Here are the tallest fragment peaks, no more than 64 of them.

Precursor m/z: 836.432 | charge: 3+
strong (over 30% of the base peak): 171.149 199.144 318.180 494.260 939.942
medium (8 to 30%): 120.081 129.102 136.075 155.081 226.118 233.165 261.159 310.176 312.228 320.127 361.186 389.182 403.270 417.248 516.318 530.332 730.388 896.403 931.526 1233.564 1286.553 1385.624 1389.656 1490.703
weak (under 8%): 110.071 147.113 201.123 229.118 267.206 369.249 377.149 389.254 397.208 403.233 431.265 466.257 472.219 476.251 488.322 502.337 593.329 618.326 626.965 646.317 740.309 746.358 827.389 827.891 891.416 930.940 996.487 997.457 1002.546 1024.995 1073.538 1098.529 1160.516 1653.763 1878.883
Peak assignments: 110.071 -> immonium H | 120.081 -> immonium F | 129.102 -> y1-18 | 136.075 -> immonium Y | 147.113 -> y1 | 155.081 -> int. PG | 171.149 -> a2 | 199.144 -> b2 | 226.118 -> int. PGA | 233.165 -> int. IF-28 | 261.159 -> int. IF | 310.176 -> y2 | 312.228 -> b3 | 318.180 -> int. IFG | 389.182 -> int. PGAY | 397.208 -> y3 | 417.248 -> int. VIFG | 431.265 -> int. IFGL | 476.251 -> y4-18 | 488.322 -> a5 | 494.260 -> y4 | 516.318 -> b5 | 593.329 -> y5 | 730.388 -> y6 | 827.389 -> y14^2 | 827.891 -> y14^2 iso1 | 891.416 -> y16^2 | 930.940 -> y17-18^2 | 939.942 -> y17^2 | 996.487 -> y18^2 | 1024.995 -> y19^2 | 1073.538 -> y9 | 1098.529 -> y20^2 | 1233.564 -> y10 | 1389.656 -> y12 | 1490.703 -> y13 | 1653.763 -> y14 | 1878.883 -> y17
Proposed sequence: VVIFGLPGAYTGVC(+57.02)SQQHVPSYK
Est. probability: 99%
Share of listed intensity explained: 75%
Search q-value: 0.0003
Order not shown by the fragments: G8-A9, G12-V13, S15-Q17

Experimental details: Experimental condition: organism: Brassica napus; material: rapeseed protein isolate; extract: alkaline extraction, acid precipitation, soluble at pH 7.2, ultrafiltration 3 kDa. Protein digestion was performed with trypsin. Fragmentation by HCD; spectra measured on Orbitrap Exploris 480.